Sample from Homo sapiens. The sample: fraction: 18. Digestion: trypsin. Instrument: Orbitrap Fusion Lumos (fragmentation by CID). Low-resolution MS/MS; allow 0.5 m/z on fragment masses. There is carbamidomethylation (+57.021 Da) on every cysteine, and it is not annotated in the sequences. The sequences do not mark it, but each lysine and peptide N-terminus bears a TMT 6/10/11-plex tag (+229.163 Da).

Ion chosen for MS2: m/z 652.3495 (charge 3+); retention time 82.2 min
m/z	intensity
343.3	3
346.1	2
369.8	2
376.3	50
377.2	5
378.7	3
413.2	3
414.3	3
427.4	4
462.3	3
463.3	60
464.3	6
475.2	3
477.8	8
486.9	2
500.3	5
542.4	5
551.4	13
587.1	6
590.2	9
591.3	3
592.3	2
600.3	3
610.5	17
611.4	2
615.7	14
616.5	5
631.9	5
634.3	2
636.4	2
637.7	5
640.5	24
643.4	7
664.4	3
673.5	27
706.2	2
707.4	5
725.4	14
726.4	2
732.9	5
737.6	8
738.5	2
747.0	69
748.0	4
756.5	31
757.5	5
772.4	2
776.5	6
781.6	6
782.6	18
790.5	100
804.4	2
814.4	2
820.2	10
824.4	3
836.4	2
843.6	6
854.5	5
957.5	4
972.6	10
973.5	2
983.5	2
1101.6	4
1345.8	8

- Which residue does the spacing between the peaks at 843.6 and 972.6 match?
  They sit 129.0 apart, and that matches glutamate (E) (residue mass 129.0).

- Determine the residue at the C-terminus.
  Lysine (K)

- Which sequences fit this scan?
  #1 LAGATISEEEDFSK, 99%

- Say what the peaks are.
  * 790.5 = b13(2+)
* 747.0 = b12(2+)
* 463.3 = y2
* 376.3 = y1
* 756.5 = b6
* 673.5 = b11(2+)
* 610.5 = y3
* 615.7 = b10(2+)
* 725.4 = y4
* 551.4 = b9(2+)
* 972.6 = b8
* 477.8 = b8-18(2+)
* 1345.8 = b11
* 643.4 = b5
* 843.6 = b7
* 464.3 = y2 M+1
* 542.4 = b4
* 854.5 = y5
* 757.5 = b6 M+1
* 377.2 = y1 M+1
* 1101.6 = b9
* 600.3 = y8(2+)
* 664.4 = b11-18(2+)
* 343.3 = b1
* 836.4 = y5-18
* 973.5 = b8 M+1
* 983.5 = y6
* 726.4 = y4 M+1
* 611.4 = y3 M+1

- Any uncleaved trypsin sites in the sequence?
  Missed cleavages: none.

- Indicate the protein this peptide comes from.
  Integrin beta-6 (ITGB6, P18564), residues 651 to 664.

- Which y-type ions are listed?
  y1, y2, y3, y4, y5, y6 and y8.

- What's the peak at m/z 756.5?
  It is b6 at m/z 756.5: the first 6 residues (LAGATI), charge 1+.